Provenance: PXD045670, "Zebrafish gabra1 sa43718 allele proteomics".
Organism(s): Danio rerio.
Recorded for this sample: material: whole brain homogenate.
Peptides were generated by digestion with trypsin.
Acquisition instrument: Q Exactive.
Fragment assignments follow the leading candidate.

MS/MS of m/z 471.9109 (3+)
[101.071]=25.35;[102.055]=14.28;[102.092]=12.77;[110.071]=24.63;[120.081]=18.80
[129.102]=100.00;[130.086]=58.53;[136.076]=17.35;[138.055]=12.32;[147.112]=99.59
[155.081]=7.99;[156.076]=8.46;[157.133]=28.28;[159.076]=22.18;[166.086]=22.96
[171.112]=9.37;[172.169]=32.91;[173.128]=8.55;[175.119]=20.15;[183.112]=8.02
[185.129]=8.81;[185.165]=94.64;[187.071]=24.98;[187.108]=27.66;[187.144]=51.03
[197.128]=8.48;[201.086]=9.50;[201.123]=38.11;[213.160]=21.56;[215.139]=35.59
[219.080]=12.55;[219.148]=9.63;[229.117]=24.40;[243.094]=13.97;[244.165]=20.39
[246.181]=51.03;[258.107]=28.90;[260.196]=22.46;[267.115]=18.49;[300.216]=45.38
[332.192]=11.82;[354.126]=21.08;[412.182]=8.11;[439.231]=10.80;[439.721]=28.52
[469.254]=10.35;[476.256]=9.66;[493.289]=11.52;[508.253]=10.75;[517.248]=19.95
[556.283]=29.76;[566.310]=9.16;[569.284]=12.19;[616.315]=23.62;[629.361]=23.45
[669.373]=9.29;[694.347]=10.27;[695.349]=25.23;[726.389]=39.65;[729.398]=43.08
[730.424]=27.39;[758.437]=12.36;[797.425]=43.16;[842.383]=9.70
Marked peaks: 147.112 = y1 | 332.192 = y3 | 469.254 = y4 | 556.283 = y5 | 669.373 = y6 | 726.389 = y7 | 797.425 = y8 | 508.253 = y10²⁺ | 213.160 = b2 | 129.102 = y1-H2O | 130.086 = y1-NH3 | 201.123 = y2-NH3 | 476.256 = y10-CH4SO²⁺ | 185.165 = a2 | 258.107 = int(GEA) | 102.055 = E immonium | 110.071 = H immonium
Candidate peptides:
- VLGEAM[+15.9949]AGISHNAK: 99%
Molecular formula: C59H100N18O20S
Monoisotopic mass: 1412.7082 Da
Precursor mass error: +1.9 ppm
Bonds covered: 9 of 13
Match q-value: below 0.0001
Organism: Danio rerio